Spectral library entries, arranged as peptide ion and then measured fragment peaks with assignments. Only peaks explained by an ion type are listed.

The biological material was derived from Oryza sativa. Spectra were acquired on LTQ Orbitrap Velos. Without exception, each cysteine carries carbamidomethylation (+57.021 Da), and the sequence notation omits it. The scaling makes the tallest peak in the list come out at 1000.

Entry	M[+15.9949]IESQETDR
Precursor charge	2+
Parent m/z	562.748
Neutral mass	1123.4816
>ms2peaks
ion 102.055: 58 "immonium E"
ion 112.087: 28 "immonium R-17"
ion 158.092: 47 "y1-17"
ion 175.119: 367 "y1"
ion 189.086: 21 "internal ES-28"
ion 197.128: 72 "b2-64"
ion 199.072: 19 "internal ES-18"
ion 217.082: 33 "internal ES"
ion 233.131: 1000 "a2"
ion 261.126: 193 "b2"
ion 273.119: 28 "y2-17"
ion 290.146: 30 "y2"
ion 326.170: 67 "b3-64"
ion 372.157: 24 "b3-18"
ion 374.167: 22 "y3-17"
ion 390.169: 117 "b3"
ion 391.193: 126 "y3"
ion 446.182: 23 "internal SQET"
ion 502.226: 23 "y4-18"
ion 520.237: 106 "y4"
ion 530.749: 101 "precursor-64^2"
ion 631.267: 51 "y5-17"
ion 648.294: 94 "y5"
ion 717.317: 23 "y6-18"
ion 735.326: 449 "y6"
ion 846.357: 132 "y7-18"
ion 864.368: 643 "y7"
ion 977.447: 92 "y8"
END
Probability correct: 0.99

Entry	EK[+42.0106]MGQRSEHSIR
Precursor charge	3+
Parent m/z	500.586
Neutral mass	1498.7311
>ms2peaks
ion 101.072: 158 "immonium Q"
ion 102.056: 421 "a1"
ion 110.072: 398 "immonium H"
ion 143.118: 287 "immonium K(ac)"
ion 175.119: 790 "y1"
ion 216.098: 262 "b3^2"
ion 256.651: 202 "y4^2"
ion 288.202: 240 "y2"
ion 300.156: 919 "b2"
ion 364.687: 175 "y6^2"
ion 375.236: 601 "y3"
ion 512.296: 1000 "y4"
ion 641.342: 443 "y5"
ion 728.367: 958 "y6"
END
Probability correct: 0.90
Alternatives: [+42.0106]-EKMGQRSEHSIR (0.05)